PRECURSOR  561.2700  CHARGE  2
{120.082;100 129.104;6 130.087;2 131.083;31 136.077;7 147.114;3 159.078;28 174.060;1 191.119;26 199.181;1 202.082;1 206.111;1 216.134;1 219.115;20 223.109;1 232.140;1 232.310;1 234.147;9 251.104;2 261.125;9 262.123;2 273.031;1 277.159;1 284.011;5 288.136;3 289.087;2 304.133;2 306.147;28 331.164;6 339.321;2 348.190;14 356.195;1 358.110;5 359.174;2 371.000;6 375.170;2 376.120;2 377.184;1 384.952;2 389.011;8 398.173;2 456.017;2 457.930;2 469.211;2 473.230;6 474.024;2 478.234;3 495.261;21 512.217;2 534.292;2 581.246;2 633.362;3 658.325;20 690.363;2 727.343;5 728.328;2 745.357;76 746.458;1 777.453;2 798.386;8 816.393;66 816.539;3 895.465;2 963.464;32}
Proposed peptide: SAFASYFNSK (confident)
PTMs: none; Theoretical neutral mass: 1120.5189 Da; Error: +5.8 ppm; Matched intensity: 87%; Cleavages seen: 8 of 9; Protein's organism: Homo sapiens
Fragment matches: 120.082 immonium F | 745.357 y6 | 816.393 y7 | 963.464 y8 | 131.083 a2 | 159.078 b2 | 306.147 b3 | 191.119 int AF-28 | 495.261 y4 | 658.325 y5 | 219.115 int AF | 348.190 y3 | 234.147 y2 | 798.386 y7-18 | 136.077 immonium Y | 473.230 y8-18^2+ | 331.164 y3-17 | 129.104 y1-18 | 727.343 y6-18 | 288.136 b3-18 | 478.234 y4-17 | 147.114 y1 | 251.104 int SY | 262.123 int FN | 512.217 int SYFN | 469.211 int FASY | 728.328 y6-17 | 398.173 int SYF | 130.087 y1-17 | 359.174 b4-18 | 377.184 b4 | 202.082 int NS | 223.109 int SY-28 | 216.134 y2-18

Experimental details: The material is from Homo sapiens. The data were collected using HCD fragmentation.